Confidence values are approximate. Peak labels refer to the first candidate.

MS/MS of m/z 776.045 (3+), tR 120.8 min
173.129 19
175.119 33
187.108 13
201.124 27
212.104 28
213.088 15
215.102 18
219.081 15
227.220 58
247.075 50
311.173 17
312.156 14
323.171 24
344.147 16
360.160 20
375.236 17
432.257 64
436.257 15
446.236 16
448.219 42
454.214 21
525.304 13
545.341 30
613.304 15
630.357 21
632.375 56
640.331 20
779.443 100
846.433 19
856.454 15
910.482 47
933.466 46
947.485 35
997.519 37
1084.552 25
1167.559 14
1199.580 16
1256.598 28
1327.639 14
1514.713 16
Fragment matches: {"y1 +R": 175.119, "y3 +SI": 375.236, "y4 +G": 432.257, "y5 +L": 545.341, "y6 +S": 632.375, "y7 +F": 779.443, "y8 +M": 910.482, "y9 +S": 997.519, "y10 +S": 1084.552, "y11 +D": 1199.580, "y12 +G": 1256.598, "y13 +A": 1327.639, "b2 +MD": 247.075, "b3 +L": 360.160, "b6 +PGV": 613.304, "a2": 219.081, "int. SI-CO": 173.129, "int. VS": 187.108, "int. SI": 201.124, "int. PGVSIA": 525.304}
Top hit: MDLPGVSIADAGDSSMFSLGSIR, 99%
Theoretical neutral mass: 2325.0981 Da; Explained intensity: 58%; Bonds covered: 15 of 22; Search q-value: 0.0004; Protein: Pre-rRNA 2'-O-ribose RNA methyltransferase FTSJ3 isoform X1 (ftsj3, A0AC58IDS8); Position in protein: 403-425; Taxon: Danio rerio

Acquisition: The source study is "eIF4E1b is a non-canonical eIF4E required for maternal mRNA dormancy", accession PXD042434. Species: Danio rerio. Cleaved with trypsin. Which fragmentation method? HCD.